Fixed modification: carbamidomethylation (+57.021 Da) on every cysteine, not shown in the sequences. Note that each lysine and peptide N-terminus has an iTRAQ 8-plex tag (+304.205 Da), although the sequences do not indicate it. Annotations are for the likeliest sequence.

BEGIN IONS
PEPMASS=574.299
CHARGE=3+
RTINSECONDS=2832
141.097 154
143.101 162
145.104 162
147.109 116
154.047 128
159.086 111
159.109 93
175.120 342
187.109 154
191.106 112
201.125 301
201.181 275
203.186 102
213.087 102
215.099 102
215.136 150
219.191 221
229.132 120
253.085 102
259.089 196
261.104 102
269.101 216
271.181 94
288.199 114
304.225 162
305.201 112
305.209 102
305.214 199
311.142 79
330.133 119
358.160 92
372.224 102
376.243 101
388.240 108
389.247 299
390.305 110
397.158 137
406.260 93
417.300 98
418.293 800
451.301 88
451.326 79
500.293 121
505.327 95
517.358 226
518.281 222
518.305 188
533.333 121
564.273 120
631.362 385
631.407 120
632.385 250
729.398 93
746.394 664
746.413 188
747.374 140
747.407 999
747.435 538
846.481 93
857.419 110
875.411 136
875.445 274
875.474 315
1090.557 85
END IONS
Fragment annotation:
175.120  y1
288.199  y2
389.247  y3
518.281  y4
631.362  y5
746.413  y6
875.445  y7
418.293  b1
517.358  b2
632.385  b3
747.407  b4
846.481  b5
1090.557  b7
271.181  y2-NH3
372.224  y3-NH3
857.419  y7-H2O
729.398  b4-H2O
390.305  a1
358.160  EDL internal
305.209  whole tag
Leading candidate: LVDDVEDLETLR, probability 99%
Monoisotopic mass: 1719.9197 Da
Bond coverage: 11 of 11
Neutral mass: 1719.875 Da
Order not fixed by the main ion series: none

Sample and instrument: Organism: Arachis hypogaea. Sample conditions: run type: fraction series; material: shell; extract: high-pH reversed-phase peptide fraction; itraq channels: mixed treatment conditions. Digest: trypsin. The experiment used TripleTOF 5600 as its mass spectrometer.